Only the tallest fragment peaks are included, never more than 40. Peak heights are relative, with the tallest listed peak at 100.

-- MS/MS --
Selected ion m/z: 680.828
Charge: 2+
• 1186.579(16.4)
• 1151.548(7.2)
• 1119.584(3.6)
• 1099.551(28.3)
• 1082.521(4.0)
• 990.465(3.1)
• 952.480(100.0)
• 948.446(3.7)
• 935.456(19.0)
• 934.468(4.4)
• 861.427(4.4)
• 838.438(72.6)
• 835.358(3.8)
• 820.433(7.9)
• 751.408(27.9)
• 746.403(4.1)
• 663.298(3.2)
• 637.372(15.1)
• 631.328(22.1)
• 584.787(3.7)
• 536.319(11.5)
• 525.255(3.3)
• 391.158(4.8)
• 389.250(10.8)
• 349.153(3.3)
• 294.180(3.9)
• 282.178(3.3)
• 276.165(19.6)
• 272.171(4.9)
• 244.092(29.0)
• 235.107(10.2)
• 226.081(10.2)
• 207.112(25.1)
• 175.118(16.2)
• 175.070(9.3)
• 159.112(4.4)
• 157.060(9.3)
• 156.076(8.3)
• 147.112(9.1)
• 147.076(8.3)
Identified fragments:
* 175.118 = y1 +R
* 276.165 = y2 +T
* 389.250 = y3 +L
* 536.319 = y4 +F
* 637.372 = y5 +T
* 751.408 = y6 +N
* 838.438 = y7 +S
* 952.480 = y8 +N
* 1099.551 = y9 +F
* 1186.579 = y10 +S
* 175.070 = b2 +SS
* 820.433 = y7-H2O
* 934.468 = y8-H2O
* 935.456 = y8-NH3
* 1082.521 = y9-NH3
* 584.787 = y10-H2O(2+)
* 157.060 = b2-H2O
* 244.092 = b3-H2O
* 391.158 = b4-H2O
* 147.076 = a2
* 207.112 = internal SF-CO
* 235.107 = internal SF
Top candidate: SSSFNSNTFLTR (confidence 0.99)
Mods: none | Calculated monoisotopic mass: 1359.6419 Da | Explained intensity: 81% | Protein: Ran GTPase-activating protein 1 (RANGAP1, P46060) | Organism: Homo sapiens

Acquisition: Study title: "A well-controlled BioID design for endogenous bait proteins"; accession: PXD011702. Source species: Homo sapiens. Recorded for this sample: strain: HCT116; material: cells; treatment: doxorubicin and biotin; dose: doxorubicin 1 µM; biotin 50 µM; time: 24 h; medium: McCoy's 5A with dialyzed FBS; extract: streptavidin enrichment of biotinylated proteins. Digest: trypsin. MS used: Q Exactive. Processing: isotope clusters collapsed and converted to charge 1; other peaks left as measured.